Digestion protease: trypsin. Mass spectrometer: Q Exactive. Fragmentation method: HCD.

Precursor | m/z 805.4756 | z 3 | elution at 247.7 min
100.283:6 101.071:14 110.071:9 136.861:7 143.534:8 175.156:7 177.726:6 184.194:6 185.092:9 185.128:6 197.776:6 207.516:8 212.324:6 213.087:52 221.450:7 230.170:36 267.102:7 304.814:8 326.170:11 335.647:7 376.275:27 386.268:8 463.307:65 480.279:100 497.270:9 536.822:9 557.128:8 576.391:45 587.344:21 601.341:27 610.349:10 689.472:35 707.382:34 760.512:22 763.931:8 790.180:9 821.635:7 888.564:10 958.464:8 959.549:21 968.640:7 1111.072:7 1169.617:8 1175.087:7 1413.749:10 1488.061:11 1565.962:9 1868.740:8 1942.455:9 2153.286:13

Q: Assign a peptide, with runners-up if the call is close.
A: [TMT6plex]-RFPTIDIEPDIQALLSK[TMT6plex]
Reliability: firm, 99%

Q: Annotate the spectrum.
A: imm Q (101.071) | PD-CO internal (185.092) | AL internal (185.128) | PD internal (213.087) | intact tag (230.170) | PDI internal (326.170) | y1 (376.275) | b1 (386.268) | y2 (463.307) | b6^2+ (480.279) | b7^2+ (536.822) | y3 (576.391) | b8^2+ (601.341) | y4 (689.472) | b10^2+ (707.382) | y5 (760.512) | b11^2+ (763.931) | y6 (888.564) | b6 (959.549) | b10 (1413.749)

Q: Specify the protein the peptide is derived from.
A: Glutathione peroxidase 1 (GPX1, P11909), residues 179 to 195 (shared; other genes: 1).

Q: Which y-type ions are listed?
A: y1, y2, y3, y4, y5 and y6.